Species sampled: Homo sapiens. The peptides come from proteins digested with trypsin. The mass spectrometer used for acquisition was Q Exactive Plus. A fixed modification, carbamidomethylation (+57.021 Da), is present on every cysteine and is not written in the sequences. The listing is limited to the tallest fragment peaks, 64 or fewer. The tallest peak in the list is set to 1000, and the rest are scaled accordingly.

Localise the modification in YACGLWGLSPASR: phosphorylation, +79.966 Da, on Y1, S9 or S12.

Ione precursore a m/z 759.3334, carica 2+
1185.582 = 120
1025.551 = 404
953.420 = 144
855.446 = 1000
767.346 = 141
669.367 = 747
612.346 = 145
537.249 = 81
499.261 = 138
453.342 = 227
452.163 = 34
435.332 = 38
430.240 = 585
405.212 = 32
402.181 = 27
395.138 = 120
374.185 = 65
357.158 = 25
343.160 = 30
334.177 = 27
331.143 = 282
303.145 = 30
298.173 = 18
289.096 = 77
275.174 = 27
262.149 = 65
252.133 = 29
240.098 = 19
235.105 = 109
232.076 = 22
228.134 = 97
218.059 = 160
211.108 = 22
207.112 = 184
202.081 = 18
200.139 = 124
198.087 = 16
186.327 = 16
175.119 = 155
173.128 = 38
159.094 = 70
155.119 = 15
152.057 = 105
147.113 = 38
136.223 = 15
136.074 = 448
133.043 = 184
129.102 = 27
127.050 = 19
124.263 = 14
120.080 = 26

The site is S9: YACGLWGLS[Phospho]PASR. When tested against y2 at 262.149 and y4 at 430.240, the placement at S9 holds and the placement at S12 does not. b3 at 395.138, y7 at 767.346 and y8 at 953.420 can be matched with the modification on S9, but not with it on Y1.

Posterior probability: 99%
Matched peaks: 133.043: Imm-C(cam); 136.074: Imm-Y; 159.094: Imm-W; 175.119: y1; 207.112: a2; 218.059: internal CG; 232.076: internal AC; 235.105: b2; 262.149: y2; 289.096: internal ACG; 331.143: internal CGL; 395.138: b3; 402.181: internal ACGL; 430.240: y4; 452.163: b4; 499.261: y5-H3PO4; 612.346: y6-H3PO4; 669.367: y7-H3PO4; 767.346: y7; 855.446: y8-H3PO4; 953.420: y8; 1025.551: y10-H3PO4; 1185.582: y11-H3PO4